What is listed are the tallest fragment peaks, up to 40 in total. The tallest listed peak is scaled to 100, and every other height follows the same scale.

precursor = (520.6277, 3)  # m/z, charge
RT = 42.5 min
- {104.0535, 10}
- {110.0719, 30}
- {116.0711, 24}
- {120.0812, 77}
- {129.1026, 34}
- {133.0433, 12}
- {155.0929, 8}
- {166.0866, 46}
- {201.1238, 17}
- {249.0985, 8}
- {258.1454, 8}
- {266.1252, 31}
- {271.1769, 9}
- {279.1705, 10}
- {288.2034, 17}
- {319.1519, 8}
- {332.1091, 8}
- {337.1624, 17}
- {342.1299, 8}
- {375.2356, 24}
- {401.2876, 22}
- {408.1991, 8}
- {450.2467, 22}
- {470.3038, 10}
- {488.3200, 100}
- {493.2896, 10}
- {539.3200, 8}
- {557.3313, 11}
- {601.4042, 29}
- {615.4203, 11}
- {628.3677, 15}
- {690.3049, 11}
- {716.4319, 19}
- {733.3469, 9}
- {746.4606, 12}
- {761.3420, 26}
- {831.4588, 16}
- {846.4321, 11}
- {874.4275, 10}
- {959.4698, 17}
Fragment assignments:
b2 258.1454
y2-NH3 271.1769
b5 2+ 279.1705
y2 288.2034
int TDD 332.1091
y3 401.2876
y4 488.3200
b5-H2O 539.3200
b5 557.3313
y5 601.4042
b6 628.3677
y6 716.4319
y7 831.4588
b9 959.4698
Suggested sequence: KEVLSATDDLSIRI
Chance of being right: 99%
Chemical formula: C67H118N18O24
Intensity explained: 37%
Bonds covered: 9 of 13
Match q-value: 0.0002
Order not shown by the fragments: K1-E2, V3-S5, R13-I14

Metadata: Derived from Macrostomum lignano. Recorded for this sample: strain: DV1; material: tail tissue; extract: deglycosylated. Proteolytic enzyme: Lys-N. Setup: Q Exactive, HCD.